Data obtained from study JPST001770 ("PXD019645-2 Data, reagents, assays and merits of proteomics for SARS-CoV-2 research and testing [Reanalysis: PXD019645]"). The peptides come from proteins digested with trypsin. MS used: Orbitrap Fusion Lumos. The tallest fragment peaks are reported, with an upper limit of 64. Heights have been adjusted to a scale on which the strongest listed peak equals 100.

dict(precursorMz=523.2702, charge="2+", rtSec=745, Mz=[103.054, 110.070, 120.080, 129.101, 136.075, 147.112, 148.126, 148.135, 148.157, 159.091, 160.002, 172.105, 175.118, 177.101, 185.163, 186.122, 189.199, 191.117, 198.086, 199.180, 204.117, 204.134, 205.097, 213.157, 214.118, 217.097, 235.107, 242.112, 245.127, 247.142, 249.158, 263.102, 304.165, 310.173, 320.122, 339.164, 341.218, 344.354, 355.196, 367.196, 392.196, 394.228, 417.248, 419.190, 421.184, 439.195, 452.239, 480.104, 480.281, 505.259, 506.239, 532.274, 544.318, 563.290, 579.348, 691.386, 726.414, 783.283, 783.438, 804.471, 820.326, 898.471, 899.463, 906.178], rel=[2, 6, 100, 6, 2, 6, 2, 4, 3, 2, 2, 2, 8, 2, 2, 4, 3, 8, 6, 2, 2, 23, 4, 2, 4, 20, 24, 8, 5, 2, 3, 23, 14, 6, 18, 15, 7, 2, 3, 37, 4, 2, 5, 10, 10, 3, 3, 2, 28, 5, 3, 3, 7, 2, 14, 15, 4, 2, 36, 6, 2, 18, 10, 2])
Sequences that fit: {"FDGFVLYGK": "99%"}
Molecular formula: C52H72N10O13
Theoretical neutral mass: 1044.5280 Da
Error: -2.1 ppm
Matched intensity: 66%
Annotation: 120.08 [imm. F], 129.10 [y1-H2O], 136.08 [imm. Y], 147.11 [y1], 177.10 [internal GF-CO], 185.16 [internal VL-CO], 186.12 [y2-H2O], 204.13 [y2], 205.10 [internal GF], 213.16 [internal VL], 235.11 [a2], 247.14 [internal FV], 263.10 [b2], 304.17 [internal GFV], 320.12 [b3], 355.20 [y6-NH3++], 367.20 [y3], 417.25 [internal GFVL], 419.19 [internal DGFV], 480.28 [y4], 579.35 [y5], 726.41 [y6], 783.44 [y7], 898.47 [y8]